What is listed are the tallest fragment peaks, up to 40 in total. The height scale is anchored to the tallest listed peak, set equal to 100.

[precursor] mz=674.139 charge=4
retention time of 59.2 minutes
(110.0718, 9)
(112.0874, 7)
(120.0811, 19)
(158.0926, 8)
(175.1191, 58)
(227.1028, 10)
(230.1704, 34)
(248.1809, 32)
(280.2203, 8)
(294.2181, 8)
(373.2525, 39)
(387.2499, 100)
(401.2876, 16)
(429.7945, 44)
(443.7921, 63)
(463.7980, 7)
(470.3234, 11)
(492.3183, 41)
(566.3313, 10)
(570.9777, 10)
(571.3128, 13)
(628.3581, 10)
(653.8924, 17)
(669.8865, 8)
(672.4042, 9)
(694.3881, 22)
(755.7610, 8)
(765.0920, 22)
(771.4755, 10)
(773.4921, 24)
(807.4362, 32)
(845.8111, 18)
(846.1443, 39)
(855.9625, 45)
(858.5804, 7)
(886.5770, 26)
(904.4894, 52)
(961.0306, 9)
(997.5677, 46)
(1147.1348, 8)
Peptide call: (+229.16)-K(+229.16)GELPPPEFSRPEVAAELIR
Match confidence: 0.99
Competing matches: nothing close
Modified residues: a TMT 6/10/11-plex tag on the N-terminus and a TMT 6/10/11-plex tag on K1
Molecular formula: C117[13C]8H203N29[15N]2O34
Calculated monoisotopic mass: 2692.5318 Da
From protein: Sulfate adenylyltransferase (sat, Q31RJ2)
Location: 365-384
Organism: Synechococcus elongatus
Neutral mass: 2692.527 Da
Fragment ions:
- R-NH3 immonium, 112.09
- F immonium, 120.08
- y1-NH3, 158.09
- y1, 175.12
- int PE, 227.10
- cleaved tag, 230.17
- b1(2+), 294.22
- b3(2+), 387.25
- y3, 401.29
- b4(2+), 443.79
- b5(2+), 492.32
- b11(3+), 566.33
- y15(3+), 570.98
- y15(3+) isotope, 571.31
- b8(2+), 653.89
- parent-NH3(4+), 669.89
- y6, 672.40
- y12(2+), 694.39
- b17(3+), 765.09
- y7, 771.48
- b3, 773.49
- y14(2+), 807.44
- y15(2+), 855.96
- a4, 858.58
- b4, 886.58
- y16(2+), 904.49
- y17(2+), 961.03
- y9, 997.57
- b17(2+), 1147.13

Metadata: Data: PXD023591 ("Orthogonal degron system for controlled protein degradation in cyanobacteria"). The sample was taken from Synechococcus elongatus PCC 7942 = FACHB-805. Conditions of this sample: strain: PCC 7942; method: TMT labelling, nanoLC-MS/MS Q Exactive HF-X, HCD DDA; mixed conditions: uninduced, 2 h induced, 4 h induced degron system (3 replicates each). Peptides were generated by digestion with trypsin.